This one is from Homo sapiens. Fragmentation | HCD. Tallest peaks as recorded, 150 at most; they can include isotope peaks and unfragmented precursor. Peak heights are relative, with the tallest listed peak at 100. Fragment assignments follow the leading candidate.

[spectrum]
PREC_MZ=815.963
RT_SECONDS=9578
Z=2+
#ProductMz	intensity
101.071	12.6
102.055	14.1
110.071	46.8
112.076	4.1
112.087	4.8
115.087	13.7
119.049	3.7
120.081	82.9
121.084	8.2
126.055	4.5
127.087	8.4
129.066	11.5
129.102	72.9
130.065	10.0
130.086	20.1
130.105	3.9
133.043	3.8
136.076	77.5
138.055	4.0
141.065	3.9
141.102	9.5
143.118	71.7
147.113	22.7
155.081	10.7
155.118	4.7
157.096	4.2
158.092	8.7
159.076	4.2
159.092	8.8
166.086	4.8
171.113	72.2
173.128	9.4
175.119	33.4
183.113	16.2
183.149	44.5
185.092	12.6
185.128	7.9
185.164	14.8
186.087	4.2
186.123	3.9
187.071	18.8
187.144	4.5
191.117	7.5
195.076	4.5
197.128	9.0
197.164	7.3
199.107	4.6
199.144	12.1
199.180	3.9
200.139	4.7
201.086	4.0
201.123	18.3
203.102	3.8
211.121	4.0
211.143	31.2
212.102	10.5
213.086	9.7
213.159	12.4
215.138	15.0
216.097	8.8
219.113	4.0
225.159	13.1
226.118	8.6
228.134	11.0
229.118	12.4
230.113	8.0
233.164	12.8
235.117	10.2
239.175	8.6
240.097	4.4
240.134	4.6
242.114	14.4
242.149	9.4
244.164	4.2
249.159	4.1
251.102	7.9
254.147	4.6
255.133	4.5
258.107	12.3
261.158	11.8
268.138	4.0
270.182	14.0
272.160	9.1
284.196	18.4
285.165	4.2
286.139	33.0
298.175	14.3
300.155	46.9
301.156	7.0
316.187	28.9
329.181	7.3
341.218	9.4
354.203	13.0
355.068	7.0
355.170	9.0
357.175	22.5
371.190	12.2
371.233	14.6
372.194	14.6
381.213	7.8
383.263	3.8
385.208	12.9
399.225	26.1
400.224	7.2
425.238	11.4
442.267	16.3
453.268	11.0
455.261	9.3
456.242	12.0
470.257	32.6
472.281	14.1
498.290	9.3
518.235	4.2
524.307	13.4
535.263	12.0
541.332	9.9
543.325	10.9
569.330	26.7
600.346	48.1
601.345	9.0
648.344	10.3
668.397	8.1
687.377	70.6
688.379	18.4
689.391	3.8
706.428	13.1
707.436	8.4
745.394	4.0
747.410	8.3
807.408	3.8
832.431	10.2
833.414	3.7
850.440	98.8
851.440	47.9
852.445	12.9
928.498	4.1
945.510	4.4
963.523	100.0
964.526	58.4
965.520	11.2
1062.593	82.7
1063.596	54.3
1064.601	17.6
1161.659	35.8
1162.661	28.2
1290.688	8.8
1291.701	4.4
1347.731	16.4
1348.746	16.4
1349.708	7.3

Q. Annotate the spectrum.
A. y3 = 316.187, y5 = 543.325, y6 = 600.346, y7 = 687.377, y8 = 850.440, y9 = 963.523, y10 = 1062.593, y11 = 1161.659, y13 = 1347.731, b2 = 171.113, b3 = 284.196, b4 = 341.218, b5 = 470.257, b6 = 569.330, b7 = 668.397, y2-H2O = 201.123, y3-H2O = 298.175, y4-NH3 = 455.261, y8-H2O = 832.431, y8-NH3 = 833.414, y9-H2O = 945.510, a2 = 143.118, a5 = 442.267, a6 = 541.332, int(GA-CO) = 101.071, int(GA) = 129.066, int(GE-CO) = 159.076, int(PL-CO) = 183.149, int(VL-CO) = 185.164, int(GE) = 187.071, int(VV) = 199.144, int(PL) = 211.143, int(VL) = 213.159, int(SGA) = 216.097, int(EV) = 229.118, int(YS) = 251.102, int(VLG) = 270.182, int(GAR) = 285.165, int(GEV) = 286.139, int(LGE) = 300.155, int(GEVV) = 385.208, int(VLGE) = 399.225, imm(E) = 102.055, imm(R-NH3) = 112.087, imm(Y) = 136.076, int(LGE) iso1 = 301.156, y6 iso1 = 601.345, y7 iso1 = 688.379, y8 iso1 = 851.440, y8 iso2 = 852.445, y9 iso1 = 964.526, y10 iso1 = 1063.596, y10 iso2 = 1064.601, y11 iso1 = 1162.661

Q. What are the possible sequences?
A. AVLGEVVLYSGARPLS 99%